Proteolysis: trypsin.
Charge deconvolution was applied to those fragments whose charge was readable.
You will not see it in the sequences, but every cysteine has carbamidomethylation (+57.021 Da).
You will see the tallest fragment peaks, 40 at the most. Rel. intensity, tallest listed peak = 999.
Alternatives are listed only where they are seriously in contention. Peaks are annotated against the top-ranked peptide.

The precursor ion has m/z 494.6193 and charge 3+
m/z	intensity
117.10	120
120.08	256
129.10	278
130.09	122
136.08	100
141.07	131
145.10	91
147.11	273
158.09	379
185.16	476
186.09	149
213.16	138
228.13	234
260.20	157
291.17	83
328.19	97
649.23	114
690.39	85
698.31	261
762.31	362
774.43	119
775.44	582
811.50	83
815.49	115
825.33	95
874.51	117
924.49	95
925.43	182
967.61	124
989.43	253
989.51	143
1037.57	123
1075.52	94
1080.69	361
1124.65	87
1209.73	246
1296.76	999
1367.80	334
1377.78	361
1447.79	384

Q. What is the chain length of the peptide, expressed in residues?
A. Peptide length = 13 residues.

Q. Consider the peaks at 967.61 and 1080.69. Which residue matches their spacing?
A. Here the gap is 113.08, a match for leucine or isoleucine (L/I) with its residue mass of 113.08.

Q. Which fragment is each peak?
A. y1 +K at 147.11 | y2 +L at 260.20 | y7 at 811.50 | y8 +R at 967.61 | y9 +L at 1080.69 | y10 +E at 1209.73 | y11 +S at 1296.76 | y12 +A at 1367.80 | b2 +NA at 186.09 | y1-H2O at 129.10 | y1-NH3 at 130.09 | a2 at 158.09

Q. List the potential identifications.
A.
- NASELRPVNQLLK (confident)

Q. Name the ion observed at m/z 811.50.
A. The annotation at m/z 811.50 is y7, which stands for the last 7 residues (PVNQLLK), charge 1+.

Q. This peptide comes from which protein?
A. RNA polymerase-associated protein RTF1 homolog (LOC104245613, A0A1U7YJX7, Nicotiana sylvestris), residues 490 to 502 (other genes whose proteins hold it: 2).